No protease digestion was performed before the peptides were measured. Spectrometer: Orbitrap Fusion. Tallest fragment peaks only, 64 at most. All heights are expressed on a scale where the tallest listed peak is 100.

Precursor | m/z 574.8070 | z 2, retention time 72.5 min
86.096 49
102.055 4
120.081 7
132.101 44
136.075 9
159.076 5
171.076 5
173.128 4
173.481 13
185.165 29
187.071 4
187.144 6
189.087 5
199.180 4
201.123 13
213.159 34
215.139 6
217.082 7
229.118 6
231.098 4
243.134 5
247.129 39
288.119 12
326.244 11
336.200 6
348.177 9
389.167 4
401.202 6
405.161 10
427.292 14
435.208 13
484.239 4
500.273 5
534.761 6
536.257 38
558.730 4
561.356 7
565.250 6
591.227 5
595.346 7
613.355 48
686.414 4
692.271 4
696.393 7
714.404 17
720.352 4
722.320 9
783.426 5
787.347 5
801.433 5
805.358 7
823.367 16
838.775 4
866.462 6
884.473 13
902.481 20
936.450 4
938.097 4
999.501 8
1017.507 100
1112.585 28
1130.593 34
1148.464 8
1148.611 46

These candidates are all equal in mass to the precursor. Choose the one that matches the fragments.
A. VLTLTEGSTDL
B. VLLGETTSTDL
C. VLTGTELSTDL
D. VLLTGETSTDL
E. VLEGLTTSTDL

It's D: VLLTGETSTDL. Ion types: b and y; matched: 12 for A, 14 for B, 10 for C, 16 for D and 12 for E.

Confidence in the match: 99%
Ion assignments: 86.096 is imm. L/I, 102.055 is imm. E, 132.101 is y1+, 159.076 is TG internal, 171.076 is TS-H2O internal, 185.165 is a2+, 187.071 is GE internal, 187.144 is LT-CO internal, 189.087 is TS internal, 213.159 is b2+, 215.139 is LT internal, 217.082 is TD internal, 229.118 is y2-H2O+, 231.098 is ET internal, 247.129 is y2+, 288.119 is TGE internal, 326.244 is b3+, 348.177 is y3+, 389.167 is TGET internal, 401.202 is LTGE internal, 405.161 is TSTD internal, 427.292 is b4+, 435.208 is y4+, 536.257 is y5+, 595.346 is b6-H2O+, 613.355 is b6+, 696.393 is b7-H2O+, 714.404 is b7+, 722.320 is y7+, 783.426 is b8-H2O+, 801.433 is b8+, 805.358 is y8-H2O+, 823.367 is y8+, 884.473 is b9-H2O+, 902.481 is b9+, 936.450 is y9+, 999.501 is b10-H2O+, 1017.507 is b10+